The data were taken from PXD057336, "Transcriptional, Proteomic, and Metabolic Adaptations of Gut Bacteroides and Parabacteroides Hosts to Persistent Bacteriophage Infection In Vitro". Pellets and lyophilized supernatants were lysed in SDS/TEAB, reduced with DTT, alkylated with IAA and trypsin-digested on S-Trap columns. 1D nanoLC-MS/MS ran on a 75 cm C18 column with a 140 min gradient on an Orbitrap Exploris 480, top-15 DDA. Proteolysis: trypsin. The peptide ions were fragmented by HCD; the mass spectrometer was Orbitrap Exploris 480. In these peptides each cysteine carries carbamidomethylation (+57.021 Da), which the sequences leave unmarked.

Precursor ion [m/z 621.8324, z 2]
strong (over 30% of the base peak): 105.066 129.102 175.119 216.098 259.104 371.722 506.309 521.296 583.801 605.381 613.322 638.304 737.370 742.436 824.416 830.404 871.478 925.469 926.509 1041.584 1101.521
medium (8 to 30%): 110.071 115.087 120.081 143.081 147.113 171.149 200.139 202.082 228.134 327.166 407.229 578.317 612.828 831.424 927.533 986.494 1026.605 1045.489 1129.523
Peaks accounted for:
- 110.071: imm(H)
- 120.081: imm(F)
- 175.119: y(1)
- 202.082: b(2)
- 259.104: b(3)
- 371.722: y(6)²⁺
- 506.309: y(4)
- 521.296: y(9)²⁺
- 578.317: y(10)²⁺
- 605.381: y(5)
- 612.828: precursor-H2O²⁺
- 613.322: precursor-NH3²⁺
- 742.436: y(6)
- 871.478: y(7)
- 1041.584: y(9)
Putative peptide: SNGLEHVALFR
Confidence: 99%
Lower-ranked matches: none
Modifications: none; Molecular formula: C55H87N17O16; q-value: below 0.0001; Organism: Bacteroides intestinalis